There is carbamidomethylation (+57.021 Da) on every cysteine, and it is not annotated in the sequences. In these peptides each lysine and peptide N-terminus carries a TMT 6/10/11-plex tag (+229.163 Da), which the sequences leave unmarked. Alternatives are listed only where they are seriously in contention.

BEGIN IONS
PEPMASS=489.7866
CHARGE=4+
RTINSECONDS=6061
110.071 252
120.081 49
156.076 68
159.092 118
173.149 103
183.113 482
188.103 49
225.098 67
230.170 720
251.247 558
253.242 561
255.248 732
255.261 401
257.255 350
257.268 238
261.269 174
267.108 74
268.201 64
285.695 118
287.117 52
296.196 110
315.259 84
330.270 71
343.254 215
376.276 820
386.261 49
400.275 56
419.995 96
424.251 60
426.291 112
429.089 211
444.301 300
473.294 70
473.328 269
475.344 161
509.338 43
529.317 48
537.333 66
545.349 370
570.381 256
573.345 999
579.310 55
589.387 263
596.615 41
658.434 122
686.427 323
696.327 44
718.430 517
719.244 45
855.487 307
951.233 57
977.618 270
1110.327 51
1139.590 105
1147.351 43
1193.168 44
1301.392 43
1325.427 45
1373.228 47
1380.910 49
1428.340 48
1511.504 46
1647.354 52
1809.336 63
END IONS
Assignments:
376.276 → y1
475.344 → y2
589.387 → y3
718.430 → y4
855.487 → y5
579.310 → y8^2
343.254 → b1
444.301 → b2
573.345 → b3
686.427 → b4
1139.590 → y8-H2O
426.291 → b2-H2O
315.259 → a1
545.349 → a3
658.434 → a4
110.071 → imm H
230.170 → whole tag
Match: LTEIINTSHENVK
Probability: 99%
Formula: C80[13C]8H148N20[15N]2O27
Share of listed intensity explained: 46%
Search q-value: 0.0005
Protein match: Glycerol-3-phosphate dehydrogenase [NAD(+)] (A0A3Q2EBD1)
Location: 51-63
Protein's organism: Cyprinodon variegatus
Order not shown by the fragments: N6-S8

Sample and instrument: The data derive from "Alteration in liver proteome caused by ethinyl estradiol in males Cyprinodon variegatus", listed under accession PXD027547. The sample under study is from Cyprinodon variegatus. Sample details: run type: fraction series; material: liver; sex: male; TMT mix: 5 ethinyl estradiol 100 ng/L pools and 5 solvent control (DMSO) pools; time: 7 days exposure. Digestion enzyme: trypsin. Acquisition was done on LTQ Orbitrap Elite.